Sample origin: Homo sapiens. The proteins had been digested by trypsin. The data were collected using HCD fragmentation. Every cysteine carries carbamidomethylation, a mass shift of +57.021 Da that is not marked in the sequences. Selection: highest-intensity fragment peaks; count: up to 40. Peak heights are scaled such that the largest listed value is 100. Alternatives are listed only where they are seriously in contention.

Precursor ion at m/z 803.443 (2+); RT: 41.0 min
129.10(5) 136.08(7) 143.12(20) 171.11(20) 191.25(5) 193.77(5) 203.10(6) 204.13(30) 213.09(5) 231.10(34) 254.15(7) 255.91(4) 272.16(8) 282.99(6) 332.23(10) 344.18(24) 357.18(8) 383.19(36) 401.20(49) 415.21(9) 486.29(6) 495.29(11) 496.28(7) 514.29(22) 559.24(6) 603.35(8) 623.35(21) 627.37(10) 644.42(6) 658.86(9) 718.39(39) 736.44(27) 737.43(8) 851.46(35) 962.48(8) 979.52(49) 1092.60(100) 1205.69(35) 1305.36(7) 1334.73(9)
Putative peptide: AVTEILQDIQYKGK - firm
PTMs: none; Calculated mass: 1604.8774 Da; Matched intensity: 93%; Protein match: Carbonic anhydrase-related protein (CA8, P35219); Taxon: Homo sapiens; Residues the ladder does not order: A1-V2, G13-K14
Annotation:
129.10(5) [y(1)-18] 136.08(7) [imm. Y] 143.12(20) [a(2)] 171.11(20) [b(2)] 191.25(5) [?] 193.77(5) [?] 203.10(6) [int(TE-28)] 204.13(30) [y(2)] 213.09(5) [int(TE-18)] 231.10(34) [int(TE)] 254.15(7) [b(3)-18] 255.91(4) [?] 272.16(8) [b(3)] 282.99(6) [?] 332.23(10) [y(3)] 344.18(24) [int(TEI)] 357.18(8) [int(LQD)] 383.19(36) [b(4)-18] 401.20(49) [b(4)] 415.21(9) [?] 486.29(6) [a(5)] 495.29(11) [y(4)] 496.28(7) [b(5)-18] 514.29(22) [b(5)] 559.24(6) [?] 603.35(8) [y(10)(2+)] 623.35(21) [y(5)] 627.37(10) [b(6)] 644.42(6) [?] 658.86(9) [y(11)-18(2+)] 718.39(39) [y(12)(2+)] 736.44(27) [y(6)] 737.43(8) [b(7)-18] 851.46(35) [y(7)] 962.48(8) [y(8)-17] 979.52(49) [y(8)] 1092.60(100) [y(9)] 1205.69(35) [y(10)] 1305.36(7) [?] 1334.73(9) [y(11)]